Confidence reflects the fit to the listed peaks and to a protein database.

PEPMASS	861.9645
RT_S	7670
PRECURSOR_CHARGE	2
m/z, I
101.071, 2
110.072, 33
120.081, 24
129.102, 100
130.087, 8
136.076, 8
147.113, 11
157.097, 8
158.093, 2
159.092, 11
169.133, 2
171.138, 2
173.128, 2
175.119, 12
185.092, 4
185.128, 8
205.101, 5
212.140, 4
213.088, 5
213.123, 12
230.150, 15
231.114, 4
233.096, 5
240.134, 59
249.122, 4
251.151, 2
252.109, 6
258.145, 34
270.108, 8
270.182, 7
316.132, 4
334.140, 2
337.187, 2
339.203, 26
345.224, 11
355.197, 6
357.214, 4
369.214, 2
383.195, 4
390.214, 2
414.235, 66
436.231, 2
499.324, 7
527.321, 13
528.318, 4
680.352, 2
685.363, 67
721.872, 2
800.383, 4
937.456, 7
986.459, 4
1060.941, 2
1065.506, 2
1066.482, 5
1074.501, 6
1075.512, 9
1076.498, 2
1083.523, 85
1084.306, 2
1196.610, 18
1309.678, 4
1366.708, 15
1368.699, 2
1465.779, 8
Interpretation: [+57.0215]-VTVGLLPWDGPGEGLR 90%
Theoretical neutral mass: 1721.9101 Da
Intensity explained: 72%
Cleavages seen: 10 of 15
Species: Canis lupus
Stretches of unproven order: P7-W8, G10-E13, G14-L15
Peak assignments:
129.102	a(1)
1083.523	y(10)
685.363	y(7)
414.235	b(4)
240.134	b(2)-H2O
258.145	b(2)
339.203	b(3)-H2O
1196.610	y(11)
230.150	a(2)
1366.708	y(13)
527.321	b(5)
175.119	y(1)
159.092	imm. W
345.224	y(3)
157.097	b(1)
1465.779	y(14)
270.108	internal DGP
270.182	internal VGL
499.324	a(5)
800.383	y(8)
357.214	b(3)
1309.678	y(12)
158.093	y(1)-NH3
1065.506	y(10)-H2O

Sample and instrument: This one is from Canis lupus familiaris. Sample conditions: material: serum; extract: SCX elution 100 mM NH4HCO3. Digestion protease: trypsin. Run on Q Exactive.